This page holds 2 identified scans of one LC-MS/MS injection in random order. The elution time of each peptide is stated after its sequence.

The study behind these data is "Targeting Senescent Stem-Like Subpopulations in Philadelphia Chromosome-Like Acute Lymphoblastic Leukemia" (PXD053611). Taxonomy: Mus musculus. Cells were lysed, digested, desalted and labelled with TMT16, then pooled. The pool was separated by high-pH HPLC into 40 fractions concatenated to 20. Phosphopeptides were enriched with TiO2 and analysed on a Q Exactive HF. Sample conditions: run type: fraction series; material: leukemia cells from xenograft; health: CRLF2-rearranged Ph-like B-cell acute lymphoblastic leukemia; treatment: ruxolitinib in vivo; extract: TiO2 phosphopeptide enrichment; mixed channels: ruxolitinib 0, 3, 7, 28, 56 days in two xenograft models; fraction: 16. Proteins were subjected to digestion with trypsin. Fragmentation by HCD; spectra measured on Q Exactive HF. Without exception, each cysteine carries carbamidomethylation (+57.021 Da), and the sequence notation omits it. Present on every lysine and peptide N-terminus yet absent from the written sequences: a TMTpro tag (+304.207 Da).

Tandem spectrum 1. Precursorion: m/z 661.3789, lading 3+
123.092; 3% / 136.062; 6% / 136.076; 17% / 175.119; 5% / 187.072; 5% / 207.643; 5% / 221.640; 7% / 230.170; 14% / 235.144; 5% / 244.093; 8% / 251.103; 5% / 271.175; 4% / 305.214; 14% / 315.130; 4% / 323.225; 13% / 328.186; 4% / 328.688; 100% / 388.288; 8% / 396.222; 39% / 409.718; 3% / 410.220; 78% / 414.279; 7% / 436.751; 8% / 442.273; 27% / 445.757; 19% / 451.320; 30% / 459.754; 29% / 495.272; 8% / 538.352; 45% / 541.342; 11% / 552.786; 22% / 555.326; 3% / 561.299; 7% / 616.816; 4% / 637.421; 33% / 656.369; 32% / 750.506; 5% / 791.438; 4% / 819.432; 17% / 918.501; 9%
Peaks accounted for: 451.320 -> y1 +K, 538.352 -> y2 +S, 637.421 -> y3 +V, 750.506 -> y4 +I, 442.273 -> b1 +H, 221.640 -> b1++, 541.342 -> b2 +V, 271.175 -> b2++, 656.369 -> b3 +D, 328.688 -> b3++, 819.432 -> b4 +Y, 410.220 -> b4++, 918.501 -> b5 +V, 459.754 -> b5++, 495.272 -> b6++ +A, 552.786 -> b7++ +D, 616.816 -> b8++ +Q, 414.279 -> a1, 791.438 -> a4, 187.072 -> internal AD, 244.093 -> internal DQ, 315.130 -> internal ADQ, 136.076 -> imm(Y), 305.214 -> intact tag
Peptide call: HVDYVADQIVSK (99%)
Retention time: 79.2 min

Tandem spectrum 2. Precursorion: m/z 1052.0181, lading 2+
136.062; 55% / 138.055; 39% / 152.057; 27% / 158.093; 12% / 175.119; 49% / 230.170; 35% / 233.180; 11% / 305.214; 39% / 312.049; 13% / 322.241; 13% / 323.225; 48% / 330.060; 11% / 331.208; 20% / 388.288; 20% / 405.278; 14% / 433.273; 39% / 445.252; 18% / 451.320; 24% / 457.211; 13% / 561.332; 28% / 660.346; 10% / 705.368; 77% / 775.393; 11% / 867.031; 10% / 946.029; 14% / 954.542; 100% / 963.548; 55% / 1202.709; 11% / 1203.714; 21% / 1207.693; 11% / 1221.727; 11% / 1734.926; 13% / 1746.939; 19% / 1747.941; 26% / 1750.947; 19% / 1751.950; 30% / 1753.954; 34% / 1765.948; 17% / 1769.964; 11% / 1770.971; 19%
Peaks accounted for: 175.119 -> y1 +R, 331.208 -> y3 +GV, 445.252 -> y4 +N, 705.368 -> y6 +PY, 433.273 -> b1 +Q, 561.332 -> b2 +Q, 158.093 -> y1-NH3, 405.278 -> a1, 305.214 -> intact tag
Peptide call: QQAS(ph)KS(ph)PYNGVR (99%)
Retention time: 28.8 min